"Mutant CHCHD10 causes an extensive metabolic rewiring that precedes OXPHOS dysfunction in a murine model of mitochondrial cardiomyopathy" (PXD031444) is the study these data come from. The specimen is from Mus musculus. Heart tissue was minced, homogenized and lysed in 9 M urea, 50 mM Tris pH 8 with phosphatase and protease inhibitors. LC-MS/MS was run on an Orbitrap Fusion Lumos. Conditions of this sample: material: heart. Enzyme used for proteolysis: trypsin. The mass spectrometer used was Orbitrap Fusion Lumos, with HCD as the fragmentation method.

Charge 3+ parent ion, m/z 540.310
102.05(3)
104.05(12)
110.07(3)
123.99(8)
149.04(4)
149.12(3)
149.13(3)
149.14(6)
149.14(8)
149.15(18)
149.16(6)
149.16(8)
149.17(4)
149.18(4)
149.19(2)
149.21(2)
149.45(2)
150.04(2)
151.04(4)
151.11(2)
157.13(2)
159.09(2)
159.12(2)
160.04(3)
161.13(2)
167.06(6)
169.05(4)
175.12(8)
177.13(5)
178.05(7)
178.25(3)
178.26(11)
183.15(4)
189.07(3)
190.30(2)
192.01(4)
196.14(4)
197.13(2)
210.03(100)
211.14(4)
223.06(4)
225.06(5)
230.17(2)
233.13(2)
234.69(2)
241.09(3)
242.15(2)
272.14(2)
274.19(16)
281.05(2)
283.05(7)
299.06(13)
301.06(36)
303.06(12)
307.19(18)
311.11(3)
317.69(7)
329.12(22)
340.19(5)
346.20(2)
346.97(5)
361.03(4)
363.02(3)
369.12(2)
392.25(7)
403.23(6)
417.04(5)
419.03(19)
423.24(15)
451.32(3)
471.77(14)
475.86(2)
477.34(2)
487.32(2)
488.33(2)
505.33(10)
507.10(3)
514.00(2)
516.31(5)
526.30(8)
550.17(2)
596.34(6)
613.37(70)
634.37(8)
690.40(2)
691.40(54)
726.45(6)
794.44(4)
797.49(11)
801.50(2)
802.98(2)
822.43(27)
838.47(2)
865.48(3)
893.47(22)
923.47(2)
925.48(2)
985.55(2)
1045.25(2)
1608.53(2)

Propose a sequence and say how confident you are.
(tmtpro)-SLEGMALPLEVR (0.99)

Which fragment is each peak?
175.12 y1; 274.19 y2; 403.23 y3; 516.31 y4; 613.37 y5; 307.19 y5++; 726.45 y6; 797.49 y7; 985.55 y9; 392.25 b1; 505.33 b2; 634.37 b3; 691.40 b4; 822.43 b5; 893.47 b6; 596.34 y5-NH3; 487.32 b2-H2O; 477.34 a2; 794.44 a5; 865.48 a6; 340.19 int(PLE); 102.05 Imm-E; 104.05 Imm-M